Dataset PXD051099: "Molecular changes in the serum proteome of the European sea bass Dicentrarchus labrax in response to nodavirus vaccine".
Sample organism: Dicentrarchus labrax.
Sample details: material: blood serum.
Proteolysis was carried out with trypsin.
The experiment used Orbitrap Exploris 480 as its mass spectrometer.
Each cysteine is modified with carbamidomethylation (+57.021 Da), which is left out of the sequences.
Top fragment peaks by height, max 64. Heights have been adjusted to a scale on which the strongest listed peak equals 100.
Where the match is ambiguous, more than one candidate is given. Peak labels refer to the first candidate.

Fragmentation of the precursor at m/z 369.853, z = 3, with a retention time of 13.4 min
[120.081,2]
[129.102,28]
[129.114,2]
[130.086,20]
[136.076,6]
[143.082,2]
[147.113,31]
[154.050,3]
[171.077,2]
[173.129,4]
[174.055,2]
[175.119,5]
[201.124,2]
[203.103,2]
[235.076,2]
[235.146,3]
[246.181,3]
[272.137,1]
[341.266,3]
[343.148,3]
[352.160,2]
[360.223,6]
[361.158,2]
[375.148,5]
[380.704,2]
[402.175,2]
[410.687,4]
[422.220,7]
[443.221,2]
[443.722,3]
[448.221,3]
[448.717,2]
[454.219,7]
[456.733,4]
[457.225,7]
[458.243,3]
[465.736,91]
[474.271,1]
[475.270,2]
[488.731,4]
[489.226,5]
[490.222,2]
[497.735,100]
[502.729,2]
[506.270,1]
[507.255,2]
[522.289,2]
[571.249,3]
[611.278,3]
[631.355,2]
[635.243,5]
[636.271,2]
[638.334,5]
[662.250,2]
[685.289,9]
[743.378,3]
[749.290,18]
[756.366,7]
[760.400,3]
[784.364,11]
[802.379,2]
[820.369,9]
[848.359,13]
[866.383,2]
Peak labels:
y1: 147.113
y2: 246.181
y3: 360.223
y5: 631.355
y6: 760.400
y6²⁺: 380.704
y7²⁺: 454.219
y8²⁺: 497.735
b2: 201.124
y1-H2O: 129.102
y1-NH3: 130.086
y6-NH3: 743.378
y7-CH4SO²⁺: 422.220
y8-CH4SO²⁺: 465.736
y8-H2O²⁺: 488.731
y8-NH3²⁺: 489.226
a2: 173.129
immonium R: 129.114
Candidate: ISM[Oxidation]ERDNVK
Confidence: near certain, 99%
Modifications: oxidation on M3; Formula: C44H78N14O17S; Bond coverage: 7 of 8; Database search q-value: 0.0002; From protein: Vitellogenin domain-containing protein (apobb.1, A0A8C4GX89); Position in protein: 887-895; Species: Dicentrarchus labrax